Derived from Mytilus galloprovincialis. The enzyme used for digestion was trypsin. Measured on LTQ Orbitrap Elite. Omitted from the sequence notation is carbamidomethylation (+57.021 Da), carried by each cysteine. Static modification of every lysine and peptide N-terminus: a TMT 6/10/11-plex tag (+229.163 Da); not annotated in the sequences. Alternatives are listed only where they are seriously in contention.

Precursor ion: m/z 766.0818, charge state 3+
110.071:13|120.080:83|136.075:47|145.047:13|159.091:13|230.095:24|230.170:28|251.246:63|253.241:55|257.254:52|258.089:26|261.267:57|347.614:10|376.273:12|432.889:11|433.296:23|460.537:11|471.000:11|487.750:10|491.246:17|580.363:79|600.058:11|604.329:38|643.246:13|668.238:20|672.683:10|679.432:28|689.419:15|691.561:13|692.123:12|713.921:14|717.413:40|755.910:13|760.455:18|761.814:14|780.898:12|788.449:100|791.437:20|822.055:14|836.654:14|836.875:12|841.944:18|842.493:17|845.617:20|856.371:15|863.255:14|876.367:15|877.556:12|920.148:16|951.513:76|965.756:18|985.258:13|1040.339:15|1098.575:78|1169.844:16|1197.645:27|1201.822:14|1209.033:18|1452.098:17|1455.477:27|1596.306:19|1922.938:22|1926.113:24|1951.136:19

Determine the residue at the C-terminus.
K, that is, lysine.

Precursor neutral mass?
2295.224 Da, found by subtracting 1.00728 from the m/z and multiplying the difference by 3.

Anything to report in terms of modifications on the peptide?
None.

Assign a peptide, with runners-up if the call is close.
1) TCIIAYFVPCYVFGK (near certain, 99%)

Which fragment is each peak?
788.449 = b5; 120.080 = immonium F; 580.363 = y3; 1098.575 = b7; 951.513 = b6; 136.075 = immonium Y; 717.413 = b4; 604.329 = b3; 230.170 = intact tag; 679.432 = y4; 1197.645 = b8; 258.089 = int. PC; 230.095 = int. PC-CO; 433.296 = y2; 760.455 = a5; 842.493 = y5; 491.246 = b2; 689.419 = a4; 376.273 = y1